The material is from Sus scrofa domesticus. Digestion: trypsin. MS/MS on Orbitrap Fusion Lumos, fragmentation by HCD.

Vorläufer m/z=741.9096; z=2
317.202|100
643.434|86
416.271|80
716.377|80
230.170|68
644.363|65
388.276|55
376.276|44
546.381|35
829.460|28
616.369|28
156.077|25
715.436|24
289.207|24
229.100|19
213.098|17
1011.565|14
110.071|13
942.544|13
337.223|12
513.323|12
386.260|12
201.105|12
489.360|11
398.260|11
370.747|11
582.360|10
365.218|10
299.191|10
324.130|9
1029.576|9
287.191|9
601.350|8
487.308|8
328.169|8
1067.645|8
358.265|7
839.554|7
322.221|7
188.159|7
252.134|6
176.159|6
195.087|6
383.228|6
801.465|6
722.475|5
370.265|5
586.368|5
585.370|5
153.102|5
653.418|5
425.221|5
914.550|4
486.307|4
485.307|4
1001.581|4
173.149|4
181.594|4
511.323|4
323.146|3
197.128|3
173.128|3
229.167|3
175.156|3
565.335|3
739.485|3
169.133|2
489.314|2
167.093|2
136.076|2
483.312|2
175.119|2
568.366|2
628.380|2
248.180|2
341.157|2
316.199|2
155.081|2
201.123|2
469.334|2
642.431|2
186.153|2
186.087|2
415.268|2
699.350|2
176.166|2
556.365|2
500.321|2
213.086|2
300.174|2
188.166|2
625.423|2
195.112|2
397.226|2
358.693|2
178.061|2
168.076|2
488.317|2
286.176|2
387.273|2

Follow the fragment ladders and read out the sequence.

Precursor (2+) at m/z 741.9096: neutral mass 1481.805 Da.

The y-ion series, read from the C-terminus, with a start of 19.018 (water plus a proton):
y1 156.077: +137.059 = H
y2 213.098: +57.021 = G
y3 341.157: +128.059 = Q
Difference between MH+ and the last y ion: 1141.65 = an unread stretch

b series read N-terminus first; origin at a proton (1.007):
b1 287.191: +286.184 = G with the terminal +229.16
b2 386.260: +99.069 = V
b3 487.308: +101.048 = T
b4 601.350: +114.042 = N
b5 716.377: +115.027 = D
b6 829.460: +113.083 = L/I
b7 942.544: +113.084 = L/I
b8 1029.576: +87.032 = S

From b 1029.576, y 341.157 and the neutral mass: 113.09 = L/I

It matches (tmt)-GVTNDLLSIQGH, which is 1481.804 Da by calculation. The masses do not tell L from I, so that choice is not read from the ladders.

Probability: 0.99
Fragment ions:
m/z 156.077: y(1) +H
m/z 213.098: y(2) +G
m/z 341.157: y(3) +Q
m/z 287.191: b(1) +(tmt)-G
m/z 386.260: b(2) +V
m/z 487.308: b(3) +T
m/z 601.350: b(4) +N
m/z 716.377: b(5) +D
m/z 829.460: b(6) +L
m/z 942.544: b(7) +L
m/z 1029.576: b(8) +S
m/z 195.087: y(2)-18
m/z 323.146: y(3)-18
m/z 324.130: y(3)-17
m/z 699.350: b(5)-17
m/z 1011.565: b(8)-18
m/z 358.265: a(2)
m/z 801.465: a(6)
m/z 914.550: a(7)
m/z 1001.581: a(8)
m/z 110.071: imm H
m/z 230.170: whole tag